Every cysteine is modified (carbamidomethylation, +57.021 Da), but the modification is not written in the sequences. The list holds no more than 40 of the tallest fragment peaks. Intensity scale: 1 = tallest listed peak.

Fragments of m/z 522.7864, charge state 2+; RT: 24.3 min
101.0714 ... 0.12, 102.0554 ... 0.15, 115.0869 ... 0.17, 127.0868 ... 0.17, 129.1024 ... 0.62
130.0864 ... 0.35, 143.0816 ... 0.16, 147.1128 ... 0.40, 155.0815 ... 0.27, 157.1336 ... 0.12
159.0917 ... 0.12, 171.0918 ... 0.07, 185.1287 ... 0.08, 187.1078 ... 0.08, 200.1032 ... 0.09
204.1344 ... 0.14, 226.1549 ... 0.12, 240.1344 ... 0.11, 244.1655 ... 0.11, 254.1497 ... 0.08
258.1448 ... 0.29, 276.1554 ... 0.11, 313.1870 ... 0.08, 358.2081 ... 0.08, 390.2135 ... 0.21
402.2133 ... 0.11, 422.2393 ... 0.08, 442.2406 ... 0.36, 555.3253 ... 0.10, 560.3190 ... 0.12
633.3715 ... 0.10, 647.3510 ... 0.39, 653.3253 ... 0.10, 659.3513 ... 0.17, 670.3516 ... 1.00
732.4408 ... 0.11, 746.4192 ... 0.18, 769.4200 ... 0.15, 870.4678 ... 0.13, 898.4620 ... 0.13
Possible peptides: {"RAVDIDVEK": "99%"}
PTMs: none; Chemical formula: C44H77N13O16; Calculated monoisotopic mass: 1043.5611 Da; Error: -2.8 ppm; Share of listed intensity explained: 52%; Bond coverage: 5 of 8; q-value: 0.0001; Source protein: Phosphatidylinositol 4-phosphate 3-kinase C2 domain-containing subunit alpha (Pik3c2a, Q61194); Position in protein: 86-94; Order taken from the database: R1-D4
Peak assignments:
147.1128,y1
276.1554,y2
442.2406,b4
555.3253,b5
670.3516,b6
769.4200,b7
898.4620,b8
129.1024,y1-H2O
130.0864,y1-NH3
258.1448,y2-H2O
653.3253,b6-NH3
870.4678,a8
102.0554,Imm-E

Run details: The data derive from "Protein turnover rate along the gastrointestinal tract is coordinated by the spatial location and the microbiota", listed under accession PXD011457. The sample was prepared from Mus musculus. Experimental condition: fraction: SAX fraction pH 11. Protease used: trypsin. How were the ions fragmented? By HCD.